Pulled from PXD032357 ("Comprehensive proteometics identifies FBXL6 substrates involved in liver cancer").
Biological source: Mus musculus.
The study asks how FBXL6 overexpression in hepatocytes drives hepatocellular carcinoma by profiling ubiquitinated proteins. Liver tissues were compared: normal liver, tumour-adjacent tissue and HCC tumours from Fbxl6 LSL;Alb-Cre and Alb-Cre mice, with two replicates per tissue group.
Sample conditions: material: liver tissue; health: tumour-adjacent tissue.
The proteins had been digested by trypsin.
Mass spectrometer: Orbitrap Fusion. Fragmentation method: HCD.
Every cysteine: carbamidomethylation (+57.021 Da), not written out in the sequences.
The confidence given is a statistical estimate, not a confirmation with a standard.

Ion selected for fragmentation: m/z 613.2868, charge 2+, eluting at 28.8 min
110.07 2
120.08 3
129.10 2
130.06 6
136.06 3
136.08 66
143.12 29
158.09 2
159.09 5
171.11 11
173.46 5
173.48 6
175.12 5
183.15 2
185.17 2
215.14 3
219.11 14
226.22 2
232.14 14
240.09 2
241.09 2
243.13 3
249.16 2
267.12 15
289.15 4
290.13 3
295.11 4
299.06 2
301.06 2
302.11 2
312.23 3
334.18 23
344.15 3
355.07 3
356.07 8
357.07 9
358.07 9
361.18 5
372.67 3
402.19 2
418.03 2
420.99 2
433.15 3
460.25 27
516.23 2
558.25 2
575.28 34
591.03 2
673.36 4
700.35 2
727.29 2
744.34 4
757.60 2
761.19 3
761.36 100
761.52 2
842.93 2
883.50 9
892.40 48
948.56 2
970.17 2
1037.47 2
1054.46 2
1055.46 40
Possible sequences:
- GIYMWDVEGR	99%
Modified residues: none | Matched intensity: 76% | Backbone bonds with an ion: 8 of 9 | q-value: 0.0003 | Observed mass: 1224.559 Da
Fragment matches:
- 136.08: Y immonium
- 143.12: a2
- 158.09: y1-17
- 159.09: W immonium
- 171.11: b2
- 175.12: y1
- 232.14: y2
- 267.12: internal YM-28
- 295.11: internal YM
- 302.11: internal WD
- 334.18: b3
- 344.15: y3-17
- 361.18: y3
- 372.67: y6-17^2
- 433.15: internal MWD
- 460.25: y4
- 558.25: y5-17
- 575.28: y5
- 744.34: y6-17
- 761.36: y6
- 892.40: y7
- 1055.46: y8